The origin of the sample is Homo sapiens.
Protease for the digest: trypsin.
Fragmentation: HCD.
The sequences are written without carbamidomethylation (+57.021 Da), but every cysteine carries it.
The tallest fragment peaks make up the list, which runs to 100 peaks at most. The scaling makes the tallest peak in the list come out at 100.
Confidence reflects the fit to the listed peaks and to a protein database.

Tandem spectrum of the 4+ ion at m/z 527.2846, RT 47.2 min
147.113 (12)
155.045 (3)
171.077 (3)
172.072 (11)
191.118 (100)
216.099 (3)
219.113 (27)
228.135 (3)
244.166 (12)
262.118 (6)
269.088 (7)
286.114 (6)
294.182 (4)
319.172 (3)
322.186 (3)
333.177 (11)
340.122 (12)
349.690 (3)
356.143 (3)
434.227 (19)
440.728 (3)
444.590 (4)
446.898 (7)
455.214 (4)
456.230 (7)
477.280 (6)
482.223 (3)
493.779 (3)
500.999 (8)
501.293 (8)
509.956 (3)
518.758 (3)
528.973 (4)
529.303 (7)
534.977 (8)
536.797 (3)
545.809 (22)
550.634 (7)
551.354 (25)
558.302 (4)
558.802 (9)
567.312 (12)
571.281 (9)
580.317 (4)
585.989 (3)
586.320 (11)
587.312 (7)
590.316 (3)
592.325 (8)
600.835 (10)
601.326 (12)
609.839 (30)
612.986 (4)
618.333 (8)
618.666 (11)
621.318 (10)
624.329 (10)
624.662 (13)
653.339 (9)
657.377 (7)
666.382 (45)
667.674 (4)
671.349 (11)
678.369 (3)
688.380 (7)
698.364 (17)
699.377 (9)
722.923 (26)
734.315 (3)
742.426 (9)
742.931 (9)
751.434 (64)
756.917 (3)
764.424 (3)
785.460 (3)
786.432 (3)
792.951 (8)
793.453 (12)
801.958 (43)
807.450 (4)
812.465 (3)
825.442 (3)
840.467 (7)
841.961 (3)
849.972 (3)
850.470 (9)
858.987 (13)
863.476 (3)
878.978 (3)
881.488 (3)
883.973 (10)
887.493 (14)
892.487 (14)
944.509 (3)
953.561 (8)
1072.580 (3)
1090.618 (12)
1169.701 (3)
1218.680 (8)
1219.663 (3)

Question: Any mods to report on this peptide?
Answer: Modifications to report: none.

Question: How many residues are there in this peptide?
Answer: Its length is 19 residues.

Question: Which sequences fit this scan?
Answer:
1. AFNGNTGLIQHLRIHTGEK (prob. 99%)

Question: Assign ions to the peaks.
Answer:
147.113 → y1
172.072 → internal NG
191.118 → a2
216.099 → internal NT
219.113 → b2
262.118 → internal FN
286.114 → internal NGN
333.177 → y3
434.227 → y4
444.590 → y11(3+)
477.280 → y8(2+)
501.293 → y13(3+)
534.977 → y14(3+)
536.797 → y9-H2O(2+)
545.809 → y9(2+)
558.302 → b15(3+)
571.281 → y5
600.835 → y10-H2O(2+)
601.326 → y10-NH3(2+)
609.839 → y10(2+)
657.377 → y11-H2O(2+)
666.382 → y11(2+)
722.923 → y12(2+)
742.426 → y13-H2O(2+)
742.931 → y13-NH3(2+)
751.434 → y13(2+)
792.951 → y14-H2O(2+)
793.453 → y14-NH3(2+)
801.958 → y14(2+)
840.467 → y7
849.972 → y15-H2O(2+)
850.470 → y15-NH3(2+)
858.987 → y15(2+)
878.978 → b16-NH3(2+)
887.493 → b16(2+)
944.509 → y17(2+)
953.561 → y8
1090.618 → y9
1218.680 → y10

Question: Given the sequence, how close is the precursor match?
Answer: Referenced to the computed m/z of 527.2855, the error is -1.8 ppm.

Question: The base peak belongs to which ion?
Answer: Peak m/z 191.118 -> a2: the first 2 residues (AF), charge 1+, minus CO.

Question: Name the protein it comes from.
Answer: Zinc finger protein with KRAB and SCAN domains 8 (ZKSCAN8, Q15776), residues 526 to 544.

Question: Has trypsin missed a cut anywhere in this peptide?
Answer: Count: 1. Location: after R13.